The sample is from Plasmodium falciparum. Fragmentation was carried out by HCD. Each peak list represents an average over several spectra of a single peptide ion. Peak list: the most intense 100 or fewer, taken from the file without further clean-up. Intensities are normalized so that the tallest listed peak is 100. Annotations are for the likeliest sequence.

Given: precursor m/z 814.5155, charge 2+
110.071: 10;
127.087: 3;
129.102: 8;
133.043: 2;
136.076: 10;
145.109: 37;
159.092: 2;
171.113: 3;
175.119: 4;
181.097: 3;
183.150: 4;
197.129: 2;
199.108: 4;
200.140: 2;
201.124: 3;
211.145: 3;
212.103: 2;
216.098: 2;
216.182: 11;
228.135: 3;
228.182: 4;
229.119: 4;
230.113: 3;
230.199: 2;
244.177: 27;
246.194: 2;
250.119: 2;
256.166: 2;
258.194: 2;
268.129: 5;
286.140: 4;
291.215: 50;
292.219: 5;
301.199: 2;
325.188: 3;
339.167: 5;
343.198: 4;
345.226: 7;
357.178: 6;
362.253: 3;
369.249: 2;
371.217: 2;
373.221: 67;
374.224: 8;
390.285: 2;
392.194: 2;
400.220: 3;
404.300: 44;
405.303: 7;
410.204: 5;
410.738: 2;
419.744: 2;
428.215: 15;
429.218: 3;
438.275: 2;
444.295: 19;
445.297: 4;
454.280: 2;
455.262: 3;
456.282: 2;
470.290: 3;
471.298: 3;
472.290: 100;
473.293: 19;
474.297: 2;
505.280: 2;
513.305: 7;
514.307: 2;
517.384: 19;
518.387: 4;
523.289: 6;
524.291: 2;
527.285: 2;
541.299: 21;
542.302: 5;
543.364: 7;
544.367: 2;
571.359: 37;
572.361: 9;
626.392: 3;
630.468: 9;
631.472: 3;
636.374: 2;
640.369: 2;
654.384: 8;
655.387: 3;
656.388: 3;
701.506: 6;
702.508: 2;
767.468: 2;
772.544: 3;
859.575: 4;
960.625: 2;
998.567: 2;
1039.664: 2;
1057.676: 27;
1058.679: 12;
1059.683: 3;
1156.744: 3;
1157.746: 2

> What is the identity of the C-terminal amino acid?
Lysine (K)

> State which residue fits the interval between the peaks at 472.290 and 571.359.
For a gap of 99.069, the match is valine (V), with residue mass 99.068.

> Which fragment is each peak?
y1 +K[+144.1021] at 291.215, y2 +L at 404.300, y3 +I at 517.384, y4 +L at 630.468, y5 +A at 701.506, y6 +A at 772.544, y7 +S at 859.575, y8 +T at 960.625, y9 +P at 1057.676, y10 +V at 1156.744, b1 +[+144.1021]-V at 244.177, b2 +E at 373.221, b3 +V at 472.290, b4 +V at 571.359, b9 at 998.567, y9-H2O at 1039.664, b3-H2O at 454.280, a1 at 216.182, a2 at 345.226, a3 at 444.295, a4 at 543.364, int. PT-CO at 171.113, int. PT-H2O at 181.097, int. VP at 197.129, int. PT at 199.108, int. EV-CO at 201.124, int. SAA-H2O at 212.103, int. EV at 229.119, int. SAA at 230.113, int. AAL at 256.166, int. PTS-H2O at 268.129, int. PTS at 286.140, int. SAAL at 343.198, int. PTSA at 357.178, int. AALI at 369.249, int. PTSAA at 428.215, int. PTSAAL at 541.299, intact tag at 145.109, y1 isotope at 292.219, b2 isotope at 374.224, y2 isotope at 405.303, int. PTSAA isotope at 429.218, a3 isotope at 445.297, b3 isotope at 473.293, b3 2nd isotope at 474.297, y3 isotope at 518.387, int. PTSAAL isotope at 542.302, a4 isotope at 544.367, b4 isotope at 572.361, y4 isotope at 631.472, y5 isotope at 702.508, y9 isotope at 1058.679, y9 2nd isotope at 1059.683, y10 isotope at 1157.746

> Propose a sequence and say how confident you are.
  [+144.1021]-VEVVPTSAALILK[+144.1021] (prob. 99%)

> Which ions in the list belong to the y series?
y1, y2, y3, y4, y5, y6, y7, y8, y9 and y10.

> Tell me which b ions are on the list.
b1, b2, b3, b4 and b9.

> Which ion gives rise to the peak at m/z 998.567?
m/z 998.567 is labelled b9, which refers to the first 9 residues (VEVVPTSAA), charge 1+.